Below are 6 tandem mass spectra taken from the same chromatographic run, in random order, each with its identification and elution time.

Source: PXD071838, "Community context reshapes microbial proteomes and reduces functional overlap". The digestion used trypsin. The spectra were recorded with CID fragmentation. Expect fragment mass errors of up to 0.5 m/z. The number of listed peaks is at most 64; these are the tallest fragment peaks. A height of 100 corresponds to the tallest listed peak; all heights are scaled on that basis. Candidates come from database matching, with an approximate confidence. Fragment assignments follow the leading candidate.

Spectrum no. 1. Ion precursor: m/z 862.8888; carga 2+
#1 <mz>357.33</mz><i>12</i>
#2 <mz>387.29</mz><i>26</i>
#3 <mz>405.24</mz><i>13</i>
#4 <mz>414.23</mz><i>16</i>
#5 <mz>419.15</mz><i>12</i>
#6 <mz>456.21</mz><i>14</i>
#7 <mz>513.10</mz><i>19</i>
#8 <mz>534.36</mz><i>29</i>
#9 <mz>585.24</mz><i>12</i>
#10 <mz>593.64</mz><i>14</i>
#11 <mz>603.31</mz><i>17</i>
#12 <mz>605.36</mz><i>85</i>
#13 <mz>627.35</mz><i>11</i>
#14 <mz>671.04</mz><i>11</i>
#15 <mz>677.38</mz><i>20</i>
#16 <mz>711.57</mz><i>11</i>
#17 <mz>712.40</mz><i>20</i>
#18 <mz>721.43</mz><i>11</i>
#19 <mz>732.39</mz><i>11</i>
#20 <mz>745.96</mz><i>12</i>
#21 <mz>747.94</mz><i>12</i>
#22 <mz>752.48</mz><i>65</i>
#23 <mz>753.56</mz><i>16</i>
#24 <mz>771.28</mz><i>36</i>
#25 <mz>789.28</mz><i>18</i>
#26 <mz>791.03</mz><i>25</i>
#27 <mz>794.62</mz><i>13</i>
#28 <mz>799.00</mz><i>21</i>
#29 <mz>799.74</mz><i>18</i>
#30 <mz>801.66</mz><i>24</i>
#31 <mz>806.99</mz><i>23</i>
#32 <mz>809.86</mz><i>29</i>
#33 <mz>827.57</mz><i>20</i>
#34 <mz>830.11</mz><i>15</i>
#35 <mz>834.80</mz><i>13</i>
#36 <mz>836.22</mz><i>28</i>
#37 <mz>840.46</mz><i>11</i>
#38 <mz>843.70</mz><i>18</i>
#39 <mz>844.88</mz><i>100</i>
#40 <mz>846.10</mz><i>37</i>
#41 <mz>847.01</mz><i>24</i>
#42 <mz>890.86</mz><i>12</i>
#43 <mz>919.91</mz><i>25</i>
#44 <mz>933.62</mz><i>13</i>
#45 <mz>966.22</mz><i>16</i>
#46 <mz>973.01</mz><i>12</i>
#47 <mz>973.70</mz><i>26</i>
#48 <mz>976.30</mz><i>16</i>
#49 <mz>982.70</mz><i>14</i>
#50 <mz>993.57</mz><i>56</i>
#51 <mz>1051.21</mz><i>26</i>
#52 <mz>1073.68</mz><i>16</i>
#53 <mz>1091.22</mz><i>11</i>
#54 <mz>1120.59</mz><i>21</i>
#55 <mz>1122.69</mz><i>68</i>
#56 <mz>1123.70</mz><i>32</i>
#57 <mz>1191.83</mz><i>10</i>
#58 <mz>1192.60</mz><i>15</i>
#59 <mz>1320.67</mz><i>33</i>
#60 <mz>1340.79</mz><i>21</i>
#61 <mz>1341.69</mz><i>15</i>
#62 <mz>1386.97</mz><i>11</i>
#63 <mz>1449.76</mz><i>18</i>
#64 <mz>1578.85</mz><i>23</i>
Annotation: {"y3": 405.24, "y4": 534.36, "y5": 605.36, "y6": 752.48, "y8": 993.57, "y9": 1122.69, "y10++": 627.35, "y11": 1340.79, "y11++": 671.04, "y13++": 771.28, "y14++": 827.57, "b6": 603.31, "b7": 732.39, "b9": 973.70, "b10": 1120.59, "b12": 1320.67, "b13": 1449.76, "b14": 1578.85, "y3-H2O": 387.29, "a4": 357.33, "y6 isotope": 753.56, "y9 isotope": 1123.70, "y11 isotope": 1341.69}
ID: AIAESMEQIM(ox)AEEEK (near certain)
RT: 46.9 min

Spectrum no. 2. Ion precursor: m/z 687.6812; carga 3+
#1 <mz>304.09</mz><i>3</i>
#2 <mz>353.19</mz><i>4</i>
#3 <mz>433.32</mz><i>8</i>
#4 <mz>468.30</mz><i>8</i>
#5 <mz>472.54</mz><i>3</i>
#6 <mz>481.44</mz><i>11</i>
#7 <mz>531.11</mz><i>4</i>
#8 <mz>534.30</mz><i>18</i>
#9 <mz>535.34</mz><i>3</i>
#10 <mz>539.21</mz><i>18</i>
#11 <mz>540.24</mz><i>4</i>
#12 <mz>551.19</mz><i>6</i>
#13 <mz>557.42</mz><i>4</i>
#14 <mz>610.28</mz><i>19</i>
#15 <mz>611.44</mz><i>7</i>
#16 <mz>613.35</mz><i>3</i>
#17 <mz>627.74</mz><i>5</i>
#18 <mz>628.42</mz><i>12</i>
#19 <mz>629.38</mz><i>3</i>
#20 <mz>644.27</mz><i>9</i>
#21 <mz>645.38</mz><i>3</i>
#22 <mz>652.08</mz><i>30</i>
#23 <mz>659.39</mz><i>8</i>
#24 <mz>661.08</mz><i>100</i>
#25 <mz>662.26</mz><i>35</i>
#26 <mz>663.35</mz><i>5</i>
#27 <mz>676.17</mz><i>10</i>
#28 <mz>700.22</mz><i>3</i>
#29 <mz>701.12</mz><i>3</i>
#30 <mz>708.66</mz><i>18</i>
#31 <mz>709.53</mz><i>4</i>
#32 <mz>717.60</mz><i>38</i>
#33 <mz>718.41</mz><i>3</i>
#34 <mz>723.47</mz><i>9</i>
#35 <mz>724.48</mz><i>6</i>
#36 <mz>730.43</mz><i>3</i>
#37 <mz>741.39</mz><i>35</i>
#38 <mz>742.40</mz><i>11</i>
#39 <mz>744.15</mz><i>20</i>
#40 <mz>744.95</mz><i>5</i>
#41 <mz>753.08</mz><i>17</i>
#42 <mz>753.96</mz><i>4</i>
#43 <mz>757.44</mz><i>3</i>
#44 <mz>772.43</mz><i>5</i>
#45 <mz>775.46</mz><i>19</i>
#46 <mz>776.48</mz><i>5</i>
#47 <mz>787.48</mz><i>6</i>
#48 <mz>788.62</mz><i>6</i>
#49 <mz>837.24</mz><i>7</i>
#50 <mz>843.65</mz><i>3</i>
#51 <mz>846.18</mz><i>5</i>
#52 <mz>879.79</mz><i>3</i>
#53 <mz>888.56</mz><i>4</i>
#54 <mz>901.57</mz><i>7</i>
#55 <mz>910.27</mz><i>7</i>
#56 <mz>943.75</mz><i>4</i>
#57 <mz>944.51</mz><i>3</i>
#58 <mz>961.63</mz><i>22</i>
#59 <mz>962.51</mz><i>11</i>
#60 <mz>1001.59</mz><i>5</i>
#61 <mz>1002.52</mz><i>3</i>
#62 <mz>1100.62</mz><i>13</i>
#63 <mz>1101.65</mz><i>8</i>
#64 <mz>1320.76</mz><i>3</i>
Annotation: {"y3": 433.32, "y4": 534.30, "y6": 775.46, "y7": 961.63, "y7++": 481.44, "y10": 1320.76, "y10++": 661.08, "y11++": 717.60, "y12++": 753.08, "y13++": 788.62, "y14++": 846.18, "b5": 557.42, "b6": 628.42, "b7": 741.39, "b9": 1001.59, "b10": 1100.62, "y6-H2O": 757.44, "y10-H2O++": 652.08, "y11-H2O++": 708.66, "y12-H2O++": 744.15, "b3-H2O": 353.19, "b4-H2O": 468.30, "b5-H2O": 539.21, "b6-H2O": 610.28, "b7-H2O": 723.47, "y5-H2O or b11++": 644.27, "y4 isotope": 535.34, "b6-H2O isotope": 611.44, "b6 isotope": 629.38, "b7 isotope": 742.40, "y6 isotope": 776.48, "y7 isotope": 962.51, "b9 isotope": 1002.52, "b10 isotope": 1101.65}
ID: EIQDAAIPYVWIQTEER (near certain)
RT: 76.5 min

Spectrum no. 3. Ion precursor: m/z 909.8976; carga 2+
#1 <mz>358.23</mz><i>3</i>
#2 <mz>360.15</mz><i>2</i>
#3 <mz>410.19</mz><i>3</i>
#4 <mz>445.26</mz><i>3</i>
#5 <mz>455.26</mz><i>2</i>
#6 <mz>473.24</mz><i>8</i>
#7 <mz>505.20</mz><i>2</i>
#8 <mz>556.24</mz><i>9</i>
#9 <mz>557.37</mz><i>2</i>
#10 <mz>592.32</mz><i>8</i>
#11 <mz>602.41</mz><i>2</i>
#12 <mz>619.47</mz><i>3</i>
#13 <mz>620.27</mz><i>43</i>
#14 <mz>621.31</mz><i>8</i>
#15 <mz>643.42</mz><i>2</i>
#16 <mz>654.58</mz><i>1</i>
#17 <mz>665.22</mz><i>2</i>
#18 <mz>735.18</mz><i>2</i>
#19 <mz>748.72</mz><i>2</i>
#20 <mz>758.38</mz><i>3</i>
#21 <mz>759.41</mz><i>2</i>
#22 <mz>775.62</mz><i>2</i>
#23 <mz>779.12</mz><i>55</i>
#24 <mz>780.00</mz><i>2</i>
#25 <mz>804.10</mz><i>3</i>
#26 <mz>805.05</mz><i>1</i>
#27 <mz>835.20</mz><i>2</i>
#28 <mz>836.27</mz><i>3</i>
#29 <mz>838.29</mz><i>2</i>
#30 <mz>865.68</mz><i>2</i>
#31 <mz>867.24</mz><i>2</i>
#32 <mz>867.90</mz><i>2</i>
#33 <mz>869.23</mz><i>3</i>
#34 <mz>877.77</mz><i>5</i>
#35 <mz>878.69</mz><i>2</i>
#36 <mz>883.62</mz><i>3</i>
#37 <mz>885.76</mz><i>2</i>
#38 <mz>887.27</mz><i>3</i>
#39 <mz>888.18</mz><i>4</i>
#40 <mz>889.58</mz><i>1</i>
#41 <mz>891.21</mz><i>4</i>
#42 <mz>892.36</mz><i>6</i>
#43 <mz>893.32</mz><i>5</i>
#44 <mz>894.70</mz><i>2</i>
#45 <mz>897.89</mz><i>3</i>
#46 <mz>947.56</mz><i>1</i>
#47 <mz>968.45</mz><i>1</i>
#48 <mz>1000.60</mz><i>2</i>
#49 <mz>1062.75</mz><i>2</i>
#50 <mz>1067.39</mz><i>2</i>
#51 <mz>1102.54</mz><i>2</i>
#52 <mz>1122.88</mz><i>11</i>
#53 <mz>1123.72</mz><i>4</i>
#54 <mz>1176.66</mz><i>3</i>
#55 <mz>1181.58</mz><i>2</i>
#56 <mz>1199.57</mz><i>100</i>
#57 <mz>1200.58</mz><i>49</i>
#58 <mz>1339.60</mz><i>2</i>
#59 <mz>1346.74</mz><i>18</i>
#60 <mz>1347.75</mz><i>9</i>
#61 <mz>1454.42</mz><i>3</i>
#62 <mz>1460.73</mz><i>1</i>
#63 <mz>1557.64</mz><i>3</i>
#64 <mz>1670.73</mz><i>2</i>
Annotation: {"y6": 758.38, "y7": 887.27, "y9": 1102.54, "y10": 1199.57, "y11": 1346.74, "y13++": 779.12, "b3": 360.15, "b4": 473.24, "b5": 620.27, "b10": 1176.66, "b11": 1339.60, "y10-H2O": 1181.58, "b4-H2O": 455.26, "a4": 445.26, "a5": 592.32, "b5 isotope": 621.31, "y6 isotope": 759.41, "y10 isotope": 1200.58, "y11 isotope": 1347.75}
ID: M(ox)DPLFPSQEDYDAFK (near certain)
RT: 65.0 min

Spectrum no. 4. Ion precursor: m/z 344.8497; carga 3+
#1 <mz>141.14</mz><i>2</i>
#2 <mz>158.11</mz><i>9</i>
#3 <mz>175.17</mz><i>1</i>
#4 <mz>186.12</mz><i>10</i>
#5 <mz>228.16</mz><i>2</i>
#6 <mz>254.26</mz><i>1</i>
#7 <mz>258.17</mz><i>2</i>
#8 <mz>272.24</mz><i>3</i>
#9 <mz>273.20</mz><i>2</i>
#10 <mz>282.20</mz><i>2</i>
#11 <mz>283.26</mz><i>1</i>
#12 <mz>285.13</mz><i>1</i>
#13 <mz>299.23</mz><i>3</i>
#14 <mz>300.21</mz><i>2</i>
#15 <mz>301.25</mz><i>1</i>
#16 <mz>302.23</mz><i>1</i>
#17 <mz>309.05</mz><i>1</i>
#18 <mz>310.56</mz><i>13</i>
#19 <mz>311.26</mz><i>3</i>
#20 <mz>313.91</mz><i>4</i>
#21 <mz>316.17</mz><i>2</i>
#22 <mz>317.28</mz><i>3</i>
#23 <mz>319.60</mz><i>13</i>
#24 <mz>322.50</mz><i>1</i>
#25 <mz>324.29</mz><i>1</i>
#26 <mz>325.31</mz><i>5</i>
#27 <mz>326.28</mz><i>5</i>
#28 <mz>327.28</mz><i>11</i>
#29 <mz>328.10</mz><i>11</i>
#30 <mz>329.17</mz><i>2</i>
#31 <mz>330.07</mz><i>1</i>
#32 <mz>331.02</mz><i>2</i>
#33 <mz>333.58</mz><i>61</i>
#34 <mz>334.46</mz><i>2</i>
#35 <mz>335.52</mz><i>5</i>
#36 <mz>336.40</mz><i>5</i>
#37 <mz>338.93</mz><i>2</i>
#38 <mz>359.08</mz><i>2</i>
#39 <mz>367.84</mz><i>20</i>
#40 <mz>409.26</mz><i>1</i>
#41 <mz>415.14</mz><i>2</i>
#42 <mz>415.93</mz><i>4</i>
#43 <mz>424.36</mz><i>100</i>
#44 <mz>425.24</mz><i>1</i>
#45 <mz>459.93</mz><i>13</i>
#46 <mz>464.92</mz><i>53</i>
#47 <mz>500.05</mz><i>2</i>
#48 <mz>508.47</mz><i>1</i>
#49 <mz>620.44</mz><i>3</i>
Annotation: {"y2": 272.24, "y5": 620.44, "y5++": 310.56, "y6++": 367.84, "y7++": 424.36, "y8++": 459.93, "b2": 186.12, "b3": 299.23, "b3-NH3": 282.20, "a2 or y1-NH3": 158.11}
ID: NALNPNHPR (near certain)
RT: 13.8 min

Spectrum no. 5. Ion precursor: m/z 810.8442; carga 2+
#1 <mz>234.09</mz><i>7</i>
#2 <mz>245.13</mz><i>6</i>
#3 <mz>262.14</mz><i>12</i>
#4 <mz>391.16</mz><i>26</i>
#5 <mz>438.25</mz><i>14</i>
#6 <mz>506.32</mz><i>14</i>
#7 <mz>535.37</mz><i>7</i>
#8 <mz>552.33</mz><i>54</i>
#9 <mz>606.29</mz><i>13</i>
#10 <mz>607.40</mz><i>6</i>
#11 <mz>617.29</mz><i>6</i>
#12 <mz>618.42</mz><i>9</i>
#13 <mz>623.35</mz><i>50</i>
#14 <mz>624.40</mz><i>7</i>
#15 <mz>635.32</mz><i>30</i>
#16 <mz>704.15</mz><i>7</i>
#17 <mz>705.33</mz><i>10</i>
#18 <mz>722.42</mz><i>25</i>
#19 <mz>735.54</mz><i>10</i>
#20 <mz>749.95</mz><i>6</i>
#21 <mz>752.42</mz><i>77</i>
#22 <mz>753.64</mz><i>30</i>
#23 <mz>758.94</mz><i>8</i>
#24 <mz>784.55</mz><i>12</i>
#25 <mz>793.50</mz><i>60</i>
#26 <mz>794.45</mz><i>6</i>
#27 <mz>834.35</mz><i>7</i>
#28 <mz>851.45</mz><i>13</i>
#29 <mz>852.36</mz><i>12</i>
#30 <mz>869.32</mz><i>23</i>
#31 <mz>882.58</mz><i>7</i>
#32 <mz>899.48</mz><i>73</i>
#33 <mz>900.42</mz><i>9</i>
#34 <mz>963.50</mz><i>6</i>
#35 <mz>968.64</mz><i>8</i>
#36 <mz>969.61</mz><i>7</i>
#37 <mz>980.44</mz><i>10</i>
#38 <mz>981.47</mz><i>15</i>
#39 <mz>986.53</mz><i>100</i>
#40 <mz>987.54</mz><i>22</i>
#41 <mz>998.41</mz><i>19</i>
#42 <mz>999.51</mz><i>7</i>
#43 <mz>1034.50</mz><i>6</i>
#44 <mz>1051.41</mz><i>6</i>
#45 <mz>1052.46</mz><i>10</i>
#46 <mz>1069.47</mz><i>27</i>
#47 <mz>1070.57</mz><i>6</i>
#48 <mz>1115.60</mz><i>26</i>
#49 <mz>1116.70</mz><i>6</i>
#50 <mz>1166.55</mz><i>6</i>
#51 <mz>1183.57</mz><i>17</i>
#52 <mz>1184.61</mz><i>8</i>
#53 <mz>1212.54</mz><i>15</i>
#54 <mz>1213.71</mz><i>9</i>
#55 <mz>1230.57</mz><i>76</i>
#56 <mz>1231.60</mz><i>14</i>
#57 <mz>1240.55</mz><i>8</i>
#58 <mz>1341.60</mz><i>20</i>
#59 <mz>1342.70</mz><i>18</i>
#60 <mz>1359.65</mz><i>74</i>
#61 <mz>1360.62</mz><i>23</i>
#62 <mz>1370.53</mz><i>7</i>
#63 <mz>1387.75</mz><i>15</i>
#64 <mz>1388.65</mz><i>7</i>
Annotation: {"y4": 438.25, "y5": 552.33, "y6": 623.35, "y7": 752.42, "y8": 899.48, "y9": 986.53, "y10": 1115.60, "y11": 1230.57, "y12": 1359.65, "b2": 262.14, "b3": 391.16, "b4": 506.32, "b5": 635.32, "b6": 722.42, "b7": 869.32, "b8": 998.41, "b9": 1069.47, "b10": 1183.57, "b11": 1240.55, "y5-NH3": 535.37, "y6-NH3": 606.29, "y8-NH3": 882.58, "y12-H2O": 1341.60, "b2-NH3": 245.13, "b5-H2O": 617.29, "b6-NH3": 705.33, "b7-H2O": 851.45, "b8-H2O": 980.44, "b8-NH3": 981.47, "b9-H2O": 1051.41, "b9-NH3": 1052.46, "b10-NH3": 1166.55, "b12-NH3": 1370.53, "y11-H2O or a11": 1212.54, "y6-NH3 isotope": 607.40, "y6 isotope": 624.40, "y8 isotope": 900.42, "y9 isotope": 987.54, "b8 isotope": 999.51, "b9 isotope": 1070.57, "y10 isotope": 1116.70, "b10 isotope": 1184.61, "y11 isotope": 1231.60, "y12-H2O isotope": 1342.70, "y12 isotope": 1360.62}
ID: NFEDESFEANGFSK (near certain)
RT: 52.8 min

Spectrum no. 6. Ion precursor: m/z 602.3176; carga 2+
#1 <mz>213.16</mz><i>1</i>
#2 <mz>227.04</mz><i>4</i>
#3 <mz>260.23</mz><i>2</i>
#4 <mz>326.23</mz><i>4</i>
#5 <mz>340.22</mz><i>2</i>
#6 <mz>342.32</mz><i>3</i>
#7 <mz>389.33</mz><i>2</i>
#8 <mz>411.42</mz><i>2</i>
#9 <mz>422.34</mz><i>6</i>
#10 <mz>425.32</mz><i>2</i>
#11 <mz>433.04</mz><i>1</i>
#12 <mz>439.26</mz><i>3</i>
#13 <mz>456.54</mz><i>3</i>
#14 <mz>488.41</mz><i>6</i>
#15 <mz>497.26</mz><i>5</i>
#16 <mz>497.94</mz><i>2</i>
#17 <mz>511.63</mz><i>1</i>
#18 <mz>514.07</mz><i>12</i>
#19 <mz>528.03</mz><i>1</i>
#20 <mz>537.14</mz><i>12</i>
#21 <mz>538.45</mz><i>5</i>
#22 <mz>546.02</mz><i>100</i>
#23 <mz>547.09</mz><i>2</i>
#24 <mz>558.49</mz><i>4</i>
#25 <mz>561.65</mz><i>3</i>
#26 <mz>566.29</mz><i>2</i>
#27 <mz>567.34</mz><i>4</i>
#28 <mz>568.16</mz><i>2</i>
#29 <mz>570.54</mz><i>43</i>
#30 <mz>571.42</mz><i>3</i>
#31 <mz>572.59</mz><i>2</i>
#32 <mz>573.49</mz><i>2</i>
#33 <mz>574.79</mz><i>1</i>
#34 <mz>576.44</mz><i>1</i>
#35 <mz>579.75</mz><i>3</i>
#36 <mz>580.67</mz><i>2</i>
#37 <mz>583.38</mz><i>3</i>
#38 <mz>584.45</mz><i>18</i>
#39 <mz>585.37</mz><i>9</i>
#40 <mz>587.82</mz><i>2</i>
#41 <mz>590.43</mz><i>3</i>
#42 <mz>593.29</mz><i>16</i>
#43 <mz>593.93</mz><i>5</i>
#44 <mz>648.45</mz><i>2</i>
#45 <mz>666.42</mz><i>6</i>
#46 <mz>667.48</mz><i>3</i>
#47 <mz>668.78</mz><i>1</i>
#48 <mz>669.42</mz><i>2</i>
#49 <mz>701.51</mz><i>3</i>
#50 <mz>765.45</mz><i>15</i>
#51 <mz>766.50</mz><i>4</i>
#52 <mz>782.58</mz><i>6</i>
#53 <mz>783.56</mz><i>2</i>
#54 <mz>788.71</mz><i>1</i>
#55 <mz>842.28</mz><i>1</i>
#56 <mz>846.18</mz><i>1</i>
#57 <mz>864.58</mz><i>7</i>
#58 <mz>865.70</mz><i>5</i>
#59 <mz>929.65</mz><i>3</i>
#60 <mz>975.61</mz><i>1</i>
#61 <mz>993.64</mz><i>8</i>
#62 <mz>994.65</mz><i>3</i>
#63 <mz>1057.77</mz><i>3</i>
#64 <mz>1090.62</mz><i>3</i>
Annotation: {"y3": 422.34, "y5": 666.42, "y6": 765.45, "y7": 864.58, "y8": 993.64, "y9": 1090.62, "y9++": 546.02, "b3": 340.22, "b4": 439.26, "b5": 538.45, "b6": 667.48, "b7": 782.58, "b8": 929.65, "y8-H2O": 975.61, "a4": 411.42, "prec-H2O++": 593.29, "y6 isotope": 766.50, "b7 isotope": 783.56, "y7 isotope": 865.70, "y8 isotope": 994.65}
ID: IPEVVEDM(ox)KK (near certain)
RT: 24.8 min